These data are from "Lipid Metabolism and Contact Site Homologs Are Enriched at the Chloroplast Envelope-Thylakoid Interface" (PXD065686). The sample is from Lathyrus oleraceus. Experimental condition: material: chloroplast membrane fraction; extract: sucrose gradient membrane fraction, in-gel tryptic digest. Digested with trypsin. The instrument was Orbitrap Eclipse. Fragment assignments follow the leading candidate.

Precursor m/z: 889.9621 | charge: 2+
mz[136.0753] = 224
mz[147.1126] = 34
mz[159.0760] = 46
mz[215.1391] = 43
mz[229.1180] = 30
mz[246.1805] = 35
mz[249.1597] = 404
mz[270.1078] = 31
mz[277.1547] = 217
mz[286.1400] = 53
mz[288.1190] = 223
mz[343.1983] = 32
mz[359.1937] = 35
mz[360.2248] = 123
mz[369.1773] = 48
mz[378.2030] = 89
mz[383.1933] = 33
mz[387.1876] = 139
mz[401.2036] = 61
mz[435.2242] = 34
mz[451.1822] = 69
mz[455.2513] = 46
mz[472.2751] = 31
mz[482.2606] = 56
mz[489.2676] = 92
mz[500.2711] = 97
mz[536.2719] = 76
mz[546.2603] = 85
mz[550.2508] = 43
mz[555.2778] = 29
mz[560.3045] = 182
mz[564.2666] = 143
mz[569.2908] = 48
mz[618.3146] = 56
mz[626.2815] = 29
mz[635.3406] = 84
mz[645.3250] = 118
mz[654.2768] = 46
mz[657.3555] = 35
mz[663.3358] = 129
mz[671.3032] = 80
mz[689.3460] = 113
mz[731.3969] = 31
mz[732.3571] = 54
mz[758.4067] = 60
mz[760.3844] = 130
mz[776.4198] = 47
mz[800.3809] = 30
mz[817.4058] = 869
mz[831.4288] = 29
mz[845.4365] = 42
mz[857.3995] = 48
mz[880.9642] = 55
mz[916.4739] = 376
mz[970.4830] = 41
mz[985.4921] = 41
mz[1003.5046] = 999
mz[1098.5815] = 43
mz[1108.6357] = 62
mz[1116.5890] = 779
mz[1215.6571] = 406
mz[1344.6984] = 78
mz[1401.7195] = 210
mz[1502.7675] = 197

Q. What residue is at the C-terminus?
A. Lysine, written K.

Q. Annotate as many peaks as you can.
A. 147.1126 [y1], 246.1805 [y2], 360.2248 [y3], 489.2676 [y4], 560.3045 [y5], 689.3460 [y6], 760.3844 [y7], 817.4058 [y8], 916.4739 [y9], 1003.5046 [y10], 1116.5890 [y11], 1215.6571 [y12], 1344.6984 [y13], 1401.7195 [y14], 1502.7675 [y15], 277.1547 [b2], 378.2030 [b3], 435.2242 [b4], 564.2666 [b5], 663.3358 [b6], 776.4198 [b7], 343.1983 [y3-NH3], 800.3809 [y8-NH3], 985.4921 [y10-H2O], 1098.5815 [y11-H2O], 546.2603 [b5-H2O], 645.3250 [b6-H2O], 758.4067 [b7-H2O], 845.4365 [b8-H2O], 249.1597 [a2], 536.2719 [a5], 635.3406 [a6], 880.9642 [p-H2O++], 159.0760 [int. TG], 215.1391 [int. LT], 229.1180 [int. EV], 270.1078 [int. TGE-H2O], 286.1400 [int. GEV], 288.1190 [int. TGE], 387.1876 [int. TGEV], 401.2036 [int. LTGE], 136.0753 [imm Y]

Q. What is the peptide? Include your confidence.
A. YLTGEVLSVGAEAENVK
Assignment confidence: 99%

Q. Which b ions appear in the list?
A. b2, b3, b4, b5, b6 and b7.